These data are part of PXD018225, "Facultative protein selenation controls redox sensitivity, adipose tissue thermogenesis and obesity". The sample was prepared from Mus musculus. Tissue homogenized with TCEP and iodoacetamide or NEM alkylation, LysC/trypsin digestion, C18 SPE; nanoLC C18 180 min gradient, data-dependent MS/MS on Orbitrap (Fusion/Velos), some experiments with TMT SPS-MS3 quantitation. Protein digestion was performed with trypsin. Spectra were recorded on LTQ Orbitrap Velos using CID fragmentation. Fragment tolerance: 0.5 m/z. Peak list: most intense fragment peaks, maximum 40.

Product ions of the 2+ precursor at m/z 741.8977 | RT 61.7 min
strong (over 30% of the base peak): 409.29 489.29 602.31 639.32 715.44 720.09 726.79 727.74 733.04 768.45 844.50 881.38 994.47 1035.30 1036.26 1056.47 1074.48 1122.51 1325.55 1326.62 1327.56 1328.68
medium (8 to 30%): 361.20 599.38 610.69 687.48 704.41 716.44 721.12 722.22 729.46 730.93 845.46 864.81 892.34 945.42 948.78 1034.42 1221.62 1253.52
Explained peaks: 361.20 [b1] | 409.29 [y3] | 489.29 [b2] | 602.31 [b3] | 639.32 [y5] | 687.48 [a4] | 715.44 [b4] | 716.44 [b4 iso1] | 733.04 [p-18(2+)] | 768.45 [y6] | 844.50 [b5] | 845.46 [b5 iso1] | 881.38 [y7] | 945.42 [b6] | 994.47 [y8] | 1056.47 [b7-18] | 1074.48 [b7] | 1122.51 [y9] | 1221.62 [b8]
Potential peptides:
#1 (tmt)-MQLLETEFSR, 99%
Modified residues: a TMT 6/10/11-plex tag on the N-terminus
Precursor mass error: +3.9 ppm
Bond coverage: 8 of 9
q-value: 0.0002
Species: Mus musculus
Precursor neutral mass: 1481.781 Da
Residues the ladder does not order: S9-R10